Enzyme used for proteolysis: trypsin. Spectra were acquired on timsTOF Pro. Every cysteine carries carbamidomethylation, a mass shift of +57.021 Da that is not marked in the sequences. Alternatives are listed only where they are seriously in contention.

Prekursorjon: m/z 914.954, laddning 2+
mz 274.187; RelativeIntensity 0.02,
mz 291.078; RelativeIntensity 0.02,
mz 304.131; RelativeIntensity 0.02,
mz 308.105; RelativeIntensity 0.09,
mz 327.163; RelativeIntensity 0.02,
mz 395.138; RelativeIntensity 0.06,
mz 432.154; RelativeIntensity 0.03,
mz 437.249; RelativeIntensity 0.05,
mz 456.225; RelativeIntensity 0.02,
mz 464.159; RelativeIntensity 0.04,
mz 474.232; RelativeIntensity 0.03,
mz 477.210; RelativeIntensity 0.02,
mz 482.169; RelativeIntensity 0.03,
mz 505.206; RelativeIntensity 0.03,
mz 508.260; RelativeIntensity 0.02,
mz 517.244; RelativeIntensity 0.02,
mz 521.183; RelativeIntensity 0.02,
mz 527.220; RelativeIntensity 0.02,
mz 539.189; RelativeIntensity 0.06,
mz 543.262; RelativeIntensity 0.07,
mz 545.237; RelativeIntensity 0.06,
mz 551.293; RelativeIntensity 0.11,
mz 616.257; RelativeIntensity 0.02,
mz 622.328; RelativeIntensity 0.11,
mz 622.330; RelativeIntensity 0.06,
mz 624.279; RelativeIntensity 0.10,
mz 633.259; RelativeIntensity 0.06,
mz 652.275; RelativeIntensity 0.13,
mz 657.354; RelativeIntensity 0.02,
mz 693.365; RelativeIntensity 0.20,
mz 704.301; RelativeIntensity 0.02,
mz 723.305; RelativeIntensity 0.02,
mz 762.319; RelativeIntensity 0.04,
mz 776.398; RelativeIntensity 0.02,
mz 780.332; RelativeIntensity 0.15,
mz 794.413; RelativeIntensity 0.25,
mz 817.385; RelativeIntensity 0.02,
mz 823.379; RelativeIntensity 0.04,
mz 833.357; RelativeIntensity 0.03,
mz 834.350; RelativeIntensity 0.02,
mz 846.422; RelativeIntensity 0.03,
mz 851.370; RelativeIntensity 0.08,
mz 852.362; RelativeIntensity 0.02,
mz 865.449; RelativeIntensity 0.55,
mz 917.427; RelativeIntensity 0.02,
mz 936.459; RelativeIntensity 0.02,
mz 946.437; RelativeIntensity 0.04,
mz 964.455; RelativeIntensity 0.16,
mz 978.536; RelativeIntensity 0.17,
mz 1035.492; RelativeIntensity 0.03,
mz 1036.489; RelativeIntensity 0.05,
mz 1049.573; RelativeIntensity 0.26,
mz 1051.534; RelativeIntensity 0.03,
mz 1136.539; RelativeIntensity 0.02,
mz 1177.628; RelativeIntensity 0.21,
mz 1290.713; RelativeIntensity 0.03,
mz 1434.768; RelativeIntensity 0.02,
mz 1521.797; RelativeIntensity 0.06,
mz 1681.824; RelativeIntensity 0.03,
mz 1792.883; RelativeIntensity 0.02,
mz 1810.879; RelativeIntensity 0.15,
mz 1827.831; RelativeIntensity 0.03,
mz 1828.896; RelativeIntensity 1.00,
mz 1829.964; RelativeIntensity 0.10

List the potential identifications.
FCSSGLQAIATAANYVR
Match probability: 0.99
Next best: none close

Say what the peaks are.
1828.896 precursor, 865.449 y8, 1049.573 y10, 794.413 y7, 1177.628 y11, 693.365 y6, 978.536 y9, 964.455 b9, 780.332 b7, 652.275 b6, 551.293 y4, 624.279 a6, 308.105 b2, 851.370 b8, 1521.797 y15, 539.189 b5, 395.138 b3, 622.330 y5, 437.249 y3, 762.319 b7-H2O, 464.159 b4-H2O, 823.379 a8, 946.437 b9-H2O, 1681.824 y16, 1035.492 b10, 833.357 b8-H2O, 482.169 b4, 1290.713 y12, 1434.768 y14, 834.350 b8-NH3, 776.398 y7-H2O, 274.187 y2, 1136.539 b11, 521.183 b5-H2O, 936.459 a9

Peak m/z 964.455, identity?
At m/z 964.455: b9, corresponding to the first 9 residues (FCSSGLQAI), charge 1+.

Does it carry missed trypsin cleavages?
No missed sites.